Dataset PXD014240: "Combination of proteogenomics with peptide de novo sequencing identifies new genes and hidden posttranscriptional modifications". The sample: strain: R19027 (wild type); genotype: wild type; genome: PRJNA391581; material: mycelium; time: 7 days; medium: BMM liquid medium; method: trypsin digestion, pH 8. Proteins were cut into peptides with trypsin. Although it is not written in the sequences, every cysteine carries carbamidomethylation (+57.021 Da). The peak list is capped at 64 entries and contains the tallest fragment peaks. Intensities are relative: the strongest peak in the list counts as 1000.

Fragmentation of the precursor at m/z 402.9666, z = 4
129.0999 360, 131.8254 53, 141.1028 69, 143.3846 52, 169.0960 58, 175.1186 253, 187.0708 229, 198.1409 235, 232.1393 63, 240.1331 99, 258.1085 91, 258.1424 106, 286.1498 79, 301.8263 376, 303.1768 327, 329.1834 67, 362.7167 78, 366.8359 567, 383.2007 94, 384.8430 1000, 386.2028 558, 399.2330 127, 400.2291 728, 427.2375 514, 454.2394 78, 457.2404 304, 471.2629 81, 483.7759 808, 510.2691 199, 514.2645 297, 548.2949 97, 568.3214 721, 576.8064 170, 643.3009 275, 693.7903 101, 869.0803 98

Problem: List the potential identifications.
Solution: KEGAAGELERPAPAGR 99%

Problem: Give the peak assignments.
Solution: 141.10 -> PA-28 internal, 169.10 -> PA internal, 175.12 -> y1, 187.07 -> EG internal, 232.14 -> y2, 240.13 -> b2-18, 258.11 -> EGA internal, 258.14 -> b2, 286.15 -> y3-17, 303.18 -> y3, 362.72 -> y7^2, 383.20 -> y4-17, 386.20 -> b4, 399.23 -> LER internal, 400.23 -> y4, 427.24 -> y8^2, 454.24 -> y5-17, 457.24 -> b5, 471.26 -> y5, 483.78 -> y9^2, 514.26 -> b6, 548.29 -> y10^2, 568.32 -> y6, 576.81 -> y11^2, 643.30 -> b7

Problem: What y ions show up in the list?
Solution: y1, y2, y3, y4, y5, y6, y7, y8, y9, y10 and y11.

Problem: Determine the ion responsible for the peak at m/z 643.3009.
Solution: For m/z 643.3009, the assignment is b7: the first 7 residues (KEGAAGE), charge 1+.